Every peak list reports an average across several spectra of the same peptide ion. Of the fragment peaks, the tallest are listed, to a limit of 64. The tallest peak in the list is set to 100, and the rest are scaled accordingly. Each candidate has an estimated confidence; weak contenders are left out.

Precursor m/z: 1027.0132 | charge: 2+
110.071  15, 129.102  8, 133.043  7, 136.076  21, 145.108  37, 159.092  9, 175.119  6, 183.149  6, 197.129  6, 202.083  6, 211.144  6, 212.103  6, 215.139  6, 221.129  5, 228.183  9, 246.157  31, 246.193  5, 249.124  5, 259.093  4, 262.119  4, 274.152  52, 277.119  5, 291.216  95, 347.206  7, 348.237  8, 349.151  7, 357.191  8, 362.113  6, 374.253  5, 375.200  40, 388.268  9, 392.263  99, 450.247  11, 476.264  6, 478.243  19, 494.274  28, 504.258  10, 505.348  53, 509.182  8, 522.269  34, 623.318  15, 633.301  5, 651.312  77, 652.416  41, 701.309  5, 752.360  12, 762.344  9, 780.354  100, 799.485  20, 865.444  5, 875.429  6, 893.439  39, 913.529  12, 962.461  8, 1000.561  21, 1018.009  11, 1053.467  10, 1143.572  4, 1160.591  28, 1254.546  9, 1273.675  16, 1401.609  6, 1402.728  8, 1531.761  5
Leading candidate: [iTRAQ4plex]-ETFEELC[Carbamidomethyl]SNFFLTK[iTRAQ4plex]
Match probability: 0.99
Molecular formula: C88[13C]6H141N19[15N]2O28S
Monoisotopic mass: 2052.0118 Da
Bonds covered: 13 of 13
Stretches of unproven order: none
Peaks accounted for:
m/z 291.216: y1
m/z 392.263: y2
m/z 505.348: y3
m/z 652.416: y4
m/z 799.485: y5
m/z 913.529: y6
m/z 1000.561: y7
m/z 1160.591: y8
m/z 1273.675: y9
m/z 1402.728: y10
m/z 1531.761: y11
m/z 274.152: b1
m/z 375.200: b2
m/z 522.269: b3
m/z 651.312: b4
m/z 780.354: b5
m/z 893.439: b6
m/z 1053.467: b7
m/z 1254.546: b9
m/z 1401.609: b10
m/z 374.253: y2-H2O
m/z 1143.572: y8-NH3
m/z 357.191: b2-H2O
m/z 504.258: b3-H2O
m/z 633.301: b4-H2O
m/z 762.344: b5-H2O
m/z 875.429: b6-H2O
m/z 246.157: a1
m/z 347.206: a2
m/z 494.274: a3
m/z 623.318: a4
m/z 752.360: a5
m/z 865.444: a6
m/z 1018.009: precursor-H2O++
m/z 197.129: int. LT-H2O
m/z 202.083: int. SN
m/z 215.139: int. LT
m/z 221.129: int. TF-CO
m/z 249.124: int. TF
m/z 259.093: int. EE
m/z 262.119: int. NF
m/z 277.119: int. FE
m/z 349.151: int. SNF
m/z 362.113: int. C[Carbamidomethyl]SN
m/z 509.182: int. C[Carbamidomethyl]SNF
m/z 133.043: imm. C(cam)
m/z 145.108: cleaved tag

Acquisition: Sampled organism(s): Plasmodium falciparum. Peptide fragmentation: HCD.